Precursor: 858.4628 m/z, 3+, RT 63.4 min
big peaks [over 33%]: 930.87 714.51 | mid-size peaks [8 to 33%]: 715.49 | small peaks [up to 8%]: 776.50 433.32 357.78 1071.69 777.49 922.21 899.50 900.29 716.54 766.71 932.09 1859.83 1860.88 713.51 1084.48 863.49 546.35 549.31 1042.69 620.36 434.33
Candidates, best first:
- [+229.1629]-GYVAGVSPQEQWDNVPAIGK[+229.1629] | highly likely, 90%
Theoretical neutral mass: 2572.3691 Da
Precursor mass error: -1.0 ppm
Intensity explained: 92%
Bonds covered: 8 of 19
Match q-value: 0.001
Protein's organism: Pelagomonas calceolata
Measured neutral mass: 2572.367 Da
Order taken from the database: G1-V3, G5-V6, P8-W12, D13-V15, P16-A17, G19-K20
Assigned peaks:
- 357.78: y5++
- 433.32: y2+
- 434.33: y2+ iso1
- 546.35: y3+
- 549.31: b3+
- 620.36: b4+
- 714.51: y5+
- 715.49: y5+ iso1
- 766.71: b12++
- 776.50: b6+
- 777.49: b6+ iso1
- 863.49: b7+
- 899.50: y14++
- 930.87: b15++
- 1042.69: y8+
- 1859.83: b15+
- 1860.88: b15+ iso1

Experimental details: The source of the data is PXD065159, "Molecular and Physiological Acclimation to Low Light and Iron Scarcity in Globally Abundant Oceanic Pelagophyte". The sample analysed here came from Pelagomonas calceolata. Experimental condition: strain: CCMP1756; material: cells; medium: Aquil synthetic seawater; mixed conditions: iron replete, deplete and resupply at high and low light, day and night, plus pooled reference; fraction: 10. Enzymatic digestion was performed using trypsin. The measurements used LTQ Orbitrap Velos as the mass spectrometer and CID for fragmentation. The fragment scans are low resolution (about ±0.5 m/z).